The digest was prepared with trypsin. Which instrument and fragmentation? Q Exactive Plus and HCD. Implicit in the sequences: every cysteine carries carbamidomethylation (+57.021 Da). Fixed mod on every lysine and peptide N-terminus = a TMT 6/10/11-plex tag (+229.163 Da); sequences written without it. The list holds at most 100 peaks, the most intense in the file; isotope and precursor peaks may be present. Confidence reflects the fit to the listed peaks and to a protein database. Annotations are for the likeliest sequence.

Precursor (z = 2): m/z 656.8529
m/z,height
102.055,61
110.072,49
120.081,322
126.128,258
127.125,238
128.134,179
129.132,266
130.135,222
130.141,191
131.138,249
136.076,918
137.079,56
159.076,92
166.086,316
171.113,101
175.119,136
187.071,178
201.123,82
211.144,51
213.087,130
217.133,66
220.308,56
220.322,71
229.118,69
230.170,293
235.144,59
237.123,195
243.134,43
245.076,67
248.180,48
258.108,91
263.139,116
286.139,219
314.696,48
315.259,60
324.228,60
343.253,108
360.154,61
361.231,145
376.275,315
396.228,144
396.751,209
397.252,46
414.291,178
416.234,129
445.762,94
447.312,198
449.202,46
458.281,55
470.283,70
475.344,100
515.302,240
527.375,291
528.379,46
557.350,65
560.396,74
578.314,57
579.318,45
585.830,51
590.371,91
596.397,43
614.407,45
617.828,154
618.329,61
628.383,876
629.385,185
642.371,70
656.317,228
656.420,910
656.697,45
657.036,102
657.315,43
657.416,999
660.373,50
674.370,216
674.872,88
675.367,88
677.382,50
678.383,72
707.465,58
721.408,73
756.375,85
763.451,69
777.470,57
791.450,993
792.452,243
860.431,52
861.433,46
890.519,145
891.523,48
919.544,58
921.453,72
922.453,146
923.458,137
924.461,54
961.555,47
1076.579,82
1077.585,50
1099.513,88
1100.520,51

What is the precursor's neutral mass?
1311.691 Da, where the mass equals 2 times (m/z − 1.00728).

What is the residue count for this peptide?
Residue count: 10.

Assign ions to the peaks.
* 166.086 = y1
* 237.123 = y2
* 416.234 = b2
* 515.302 = b3
* 628.383 = b4
* 791.450 = b5
* 890.519 = b6
* 961.555 = b7
* 1076.579 = b8
* 763.451 = a5
* 258.108 = internal ADA
* 286.139 = internal VAD
* 449.202 = internal YVAD
* 120.081 = imm. F
* 136.076 = imm. Y
* 230.170 = intact tag
* 126.128 = reporter ion
* 127.125 = reporter ion
* 128.134 = reporter ion
* 129.132 = reporter ion
* 130.135 = reporter ion
* 130.141 = reporter ion
* 131.138 = reporter ion
* 137.079 = imm. Y isotope
* 629.385 = b4 isotope
* 792.452 = b5 isotope
* 891.523 = b6 isotope
* 1077.585 = b8 isotope

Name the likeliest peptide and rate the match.
- ADVLYVADAF [99%]

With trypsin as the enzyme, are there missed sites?
Missed sites: 0.

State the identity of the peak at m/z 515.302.
The peak at m/z 515.302 is assigned to b3, which represents the first 3 residues (ADV), charge 1+.

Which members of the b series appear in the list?
b2, b3, b4, b5, b6, b7 and b8.

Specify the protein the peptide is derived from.
Electron transfer flavoprotein subunit alpha (E8L03_08895, A0ABX6NFP0), residues 318 to 327 (not unique: other genes encoding it, 1).